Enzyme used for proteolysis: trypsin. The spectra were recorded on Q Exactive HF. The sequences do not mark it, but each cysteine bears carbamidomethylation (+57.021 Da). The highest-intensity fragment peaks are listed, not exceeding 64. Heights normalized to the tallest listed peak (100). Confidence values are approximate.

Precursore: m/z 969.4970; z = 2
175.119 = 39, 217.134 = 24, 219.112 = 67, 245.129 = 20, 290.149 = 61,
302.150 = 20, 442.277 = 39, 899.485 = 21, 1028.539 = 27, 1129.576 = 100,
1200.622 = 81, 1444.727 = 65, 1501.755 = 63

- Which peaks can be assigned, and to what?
  175.119 -> y1+, 442.277 -> y4+, 899.485 -> y9+, 1028.539 -> y10+, 1129.576 -> y11+, 1200.622 -> y12+, 1444.727 -> y14+, 1501.755 -> y15+, 219.112 -> b2+, 290.149 -> b3+, 217.134 -> internal PF-CO, 245.129 -> internal PF, 302.150 -> internal FGP

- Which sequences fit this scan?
  FAAFGPFATESGAELPGIR, probability 90%

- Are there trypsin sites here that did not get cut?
  Zero.

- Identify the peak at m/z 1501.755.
  The ion observed at m/z 1501.755 is y15+. It represents the last 15 residues (GPFATESGAELPGIR), charge 1+.